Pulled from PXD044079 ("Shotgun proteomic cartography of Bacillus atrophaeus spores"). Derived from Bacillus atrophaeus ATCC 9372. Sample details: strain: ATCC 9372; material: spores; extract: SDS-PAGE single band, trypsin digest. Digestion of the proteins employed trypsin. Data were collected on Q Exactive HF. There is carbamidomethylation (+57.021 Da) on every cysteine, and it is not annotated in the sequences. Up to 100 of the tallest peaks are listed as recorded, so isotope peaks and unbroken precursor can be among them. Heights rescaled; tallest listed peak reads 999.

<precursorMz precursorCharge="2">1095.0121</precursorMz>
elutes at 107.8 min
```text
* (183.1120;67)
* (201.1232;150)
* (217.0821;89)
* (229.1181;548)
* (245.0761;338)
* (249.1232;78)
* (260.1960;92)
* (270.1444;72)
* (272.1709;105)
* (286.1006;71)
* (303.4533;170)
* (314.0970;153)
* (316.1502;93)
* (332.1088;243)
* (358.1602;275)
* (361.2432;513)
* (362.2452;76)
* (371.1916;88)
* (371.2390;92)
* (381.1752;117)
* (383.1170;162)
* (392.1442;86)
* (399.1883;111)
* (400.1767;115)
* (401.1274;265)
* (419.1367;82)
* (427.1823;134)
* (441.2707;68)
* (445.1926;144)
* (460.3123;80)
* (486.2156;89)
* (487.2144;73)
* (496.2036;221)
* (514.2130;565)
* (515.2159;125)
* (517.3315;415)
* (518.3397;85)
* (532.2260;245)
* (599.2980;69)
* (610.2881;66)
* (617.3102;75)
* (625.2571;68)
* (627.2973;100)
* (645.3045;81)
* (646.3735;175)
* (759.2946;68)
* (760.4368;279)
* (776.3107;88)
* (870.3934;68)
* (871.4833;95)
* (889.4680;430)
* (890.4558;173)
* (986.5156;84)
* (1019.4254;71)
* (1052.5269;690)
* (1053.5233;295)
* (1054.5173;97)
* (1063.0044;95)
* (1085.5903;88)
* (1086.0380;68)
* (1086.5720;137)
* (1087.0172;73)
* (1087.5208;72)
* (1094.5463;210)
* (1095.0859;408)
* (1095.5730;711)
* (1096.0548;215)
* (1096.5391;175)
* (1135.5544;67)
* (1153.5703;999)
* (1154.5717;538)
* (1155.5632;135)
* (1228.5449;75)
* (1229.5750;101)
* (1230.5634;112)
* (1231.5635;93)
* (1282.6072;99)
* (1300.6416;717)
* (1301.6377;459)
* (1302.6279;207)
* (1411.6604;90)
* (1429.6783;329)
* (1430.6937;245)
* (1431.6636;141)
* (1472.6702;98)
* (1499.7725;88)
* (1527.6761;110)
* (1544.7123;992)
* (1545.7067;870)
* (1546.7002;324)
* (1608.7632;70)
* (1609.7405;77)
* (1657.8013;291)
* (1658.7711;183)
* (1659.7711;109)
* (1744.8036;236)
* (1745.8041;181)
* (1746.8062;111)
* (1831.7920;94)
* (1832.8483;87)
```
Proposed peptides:
- IDESSIDEFTYENEGVTLK (99%)
PTMs: none | Formula: C95H145N21O38 | Theoretical neutral mass: 2188.0059 Da | Precursor error: +1.7 ppm | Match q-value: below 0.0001 | Source protein: Biotin carboxyl carrier protein of acetyl-CoA carboxylase (BATR1942_10490, A0ABM5LYV8) | Organism: Bacillus atrophaeus | Measured neutral mass: 2188.010 Da | Residues whose order the peaks leave open: I1-D2, E12-N13, L18-K19
Peak labels:
1153.5703	y10
1544.7123	y13
1545.7067	y13 isotope
1300.6416	y11
1052.5269	y9
514.2130	b5-H2O
229.1181	b2
1154.5717	y10 isotope
361.2432	y3
1301.6377	y11 isotope
889.4680	y8
517.3315	y5
245.0761	int. DE
1429.6783	y12
1546.7002	y13 2nd isotope
1053.5233	y9 isotope
1657.8013	y14
358.1602	b3
532.2260	b5
1430.6937	y12 isotope
332.1088	int. DES
1744.8036	y15
1745.8041	y15 isotope
646.3735	y6
314.0970	int. DES-H2O
201.1232	a2
445.1926	b4
427.1823	b4-H2O
515.2159	b5-H2O isotope
1746.8062	y15 2nd isotope
1527.6761	y13-NH3
627.2973	b6-H2O
1054.5173	y9 2nd isotope
316.1502	int. SID
260.1960	y2
1411.6604	y12-H2O
217.0821	int. ES
392.1442	int. DEF
518.3397	y5 isotope
419.1367	int. DESS
645.3045	b6
460.3123	y4
249.1232	int. FT
362.2452	y3 isotope
617.3102	a6
1135.5544	y10-H2O